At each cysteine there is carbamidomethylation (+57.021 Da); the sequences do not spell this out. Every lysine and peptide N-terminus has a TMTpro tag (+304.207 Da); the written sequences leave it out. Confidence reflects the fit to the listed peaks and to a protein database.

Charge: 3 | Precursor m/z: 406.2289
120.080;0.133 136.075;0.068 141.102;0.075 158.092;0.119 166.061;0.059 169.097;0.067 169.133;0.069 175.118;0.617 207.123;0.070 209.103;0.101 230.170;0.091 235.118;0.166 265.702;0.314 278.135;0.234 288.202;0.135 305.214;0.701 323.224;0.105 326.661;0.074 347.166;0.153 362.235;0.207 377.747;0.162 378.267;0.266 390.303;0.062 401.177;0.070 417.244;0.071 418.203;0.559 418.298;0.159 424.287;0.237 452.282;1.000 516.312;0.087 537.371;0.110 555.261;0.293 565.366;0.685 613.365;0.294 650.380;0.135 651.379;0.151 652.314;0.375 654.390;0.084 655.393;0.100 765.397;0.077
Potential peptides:
1. FLPHAGDR - secure
Elemental formula: C49[13C]7H86N14[15N]2O14
Error: -3.0 ppm
Share of listed intensity explained: 68%
Source protein: WD and tetratricopeptide repeats protein 1 (WDTC1, Q8N5D0)
Species: Homo sapiens
Observed mass: 1215.665 Da
Residues the ladder does not order: G6-D7
Ions assigned:
120.080;0.133[immonium F] 136.075;0.068[unknown] 141.102;0.075[unknown] 158.092;0.119[y1-NH3] 166.061;0.059[unknown] 169.097;0.067[unknown] 169.133;0.069[unknown] 175.118;0.617[y1] 207.123;0.070[int. PH-CO] 209.103;0.101[int. HA] 230.170;0.091[unknown] 235.118;0.166[int. PH] 265.702;0.314[unknown] 278.135;0.234[y5++] 288.202;0.135[unknown] 305.214;0.701[whole tag] 323.224;0.105[unknown] 326.661;0.074[y6++] 347.166;0.153[y3] 362.235;0.207[unknown] 377.747;0.162[unknown] 378.267;0.266[unknown] 390.303;0.062[unknown] 401.177;0.070[y4-NH3] 417.244;0.071[unknown] 418.203;0.559[y4] 418.298;0.159[unknown] 424.287;0.237[a1] 452.282;1.000[b1] 516.312;0.087[unknown] 537.371;0.110[a2] 555.261;0.293[y5] 565.366;0.685[b2] 613.365;0.294[unknown] 650.380;0.135[unknown] 651.379;0.151[unknown] 652.314;0.375[y6] 654.390;0.084[unknown] 655.393;0.100[unknown] 765.397;0.077[y7]

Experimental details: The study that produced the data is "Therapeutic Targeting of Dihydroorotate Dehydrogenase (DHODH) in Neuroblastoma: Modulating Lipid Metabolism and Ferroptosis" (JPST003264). The analysed material came from Homo sapiens. Sample details: strain: SK-N-BE(2)C; material: cells; medium: DMEM with 10% fetal bovine serum; mixed conditions: Regorafenib vs DMSO vehicle, DHODH shRNA knockdown vs LacZ control; fraction: fraction 7. The digesting enzyme was trypsin. For these measurements the instrument was Orbitrap Fusion Lumos and fragmentation was done by HCD.